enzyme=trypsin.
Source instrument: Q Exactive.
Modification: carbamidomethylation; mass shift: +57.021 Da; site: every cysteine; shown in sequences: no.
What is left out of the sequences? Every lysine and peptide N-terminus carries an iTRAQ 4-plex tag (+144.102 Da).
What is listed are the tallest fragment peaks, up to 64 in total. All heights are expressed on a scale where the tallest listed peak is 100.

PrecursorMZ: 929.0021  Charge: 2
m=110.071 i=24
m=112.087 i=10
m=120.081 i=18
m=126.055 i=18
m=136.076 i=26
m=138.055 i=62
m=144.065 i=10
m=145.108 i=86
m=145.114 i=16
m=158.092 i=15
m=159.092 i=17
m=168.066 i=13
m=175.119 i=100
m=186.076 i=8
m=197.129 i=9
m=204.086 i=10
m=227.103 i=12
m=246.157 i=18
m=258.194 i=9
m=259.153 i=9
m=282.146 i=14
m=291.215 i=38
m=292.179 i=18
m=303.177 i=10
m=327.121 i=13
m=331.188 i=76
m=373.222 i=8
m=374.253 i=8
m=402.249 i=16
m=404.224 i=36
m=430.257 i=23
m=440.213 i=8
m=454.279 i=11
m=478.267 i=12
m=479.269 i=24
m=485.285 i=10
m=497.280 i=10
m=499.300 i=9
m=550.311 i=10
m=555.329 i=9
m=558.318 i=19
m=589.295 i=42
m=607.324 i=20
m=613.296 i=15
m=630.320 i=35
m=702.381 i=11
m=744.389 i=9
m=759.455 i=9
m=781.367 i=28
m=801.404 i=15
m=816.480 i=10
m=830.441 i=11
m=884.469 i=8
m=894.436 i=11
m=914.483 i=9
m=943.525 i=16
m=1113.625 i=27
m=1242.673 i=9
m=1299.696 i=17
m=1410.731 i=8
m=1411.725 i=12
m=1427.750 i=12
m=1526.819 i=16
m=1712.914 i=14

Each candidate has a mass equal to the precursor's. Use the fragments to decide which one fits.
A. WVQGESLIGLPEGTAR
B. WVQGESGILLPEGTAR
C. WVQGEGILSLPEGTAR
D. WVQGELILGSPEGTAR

Option C. Count the b and y ions that match: 13 for A, 14 for B, 17 for C and 13 for D.

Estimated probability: 99%
Fragment ions: immonium R-NH3 (112.087) | whole tag (145.108) | y1-NH3 (158.092) | immonium W (159.092) | y1 (175.119) | int PE (227.103) | y2 (246.157) | b1 (331.188) | y4 (404.224) | b2 (430.257) | b3 (558.318) | y6-NH3 (613.296) | y6 (630.320) | b5 (744.389) | b6 (801.404) | y8 (830.441) | b7 (914.483) | y9 (943.525) | y11 (1113.625) | y12 (1242.673) | y13 (1299.696) | y14-NH3 (1410.731) | y14-NH3 iso1 (1411.725) | y14 (1427.750) | y15 (1526.819)